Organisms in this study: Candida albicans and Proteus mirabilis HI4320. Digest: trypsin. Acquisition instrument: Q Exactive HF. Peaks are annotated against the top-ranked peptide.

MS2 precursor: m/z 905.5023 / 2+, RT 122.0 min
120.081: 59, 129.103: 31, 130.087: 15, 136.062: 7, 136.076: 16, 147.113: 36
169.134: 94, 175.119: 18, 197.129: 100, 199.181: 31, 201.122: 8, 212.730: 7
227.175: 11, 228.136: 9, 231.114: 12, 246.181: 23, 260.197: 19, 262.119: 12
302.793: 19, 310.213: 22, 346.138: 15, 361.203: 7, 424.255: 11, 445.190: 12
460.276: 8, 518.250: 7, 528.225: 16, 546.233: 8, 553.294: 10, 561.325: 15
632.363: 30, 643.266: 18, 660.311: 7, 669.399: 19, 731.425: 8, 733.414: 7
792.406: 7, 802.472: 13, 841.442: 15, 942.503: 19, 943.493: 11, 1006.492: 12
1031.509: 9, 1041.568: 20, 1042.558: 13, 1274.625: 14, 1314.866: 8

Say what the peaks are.
y1 +K 147.113
y2 +I 260.197
y4 +AE 460.276
y5 +T 561.325
y6 +A 632.363
y7 +V 731.425
y8 +A 802.472
y12 1274.625
b2 +II 227.175
y1-H2O 129.103
y1-NH3 130.087
a2 199.181
int IPV 310.213
int PVIN 424.255

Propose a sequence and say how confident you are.
1. IIPVINENDAVATAEIK [secure, 99%]

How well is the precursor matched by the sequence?
Error +0.9 ppm vs. calculated m/z 905.5015.

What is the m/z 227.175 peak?
Identity of m/z 227.175: b2 - the first 2 residues (II), charge 1+.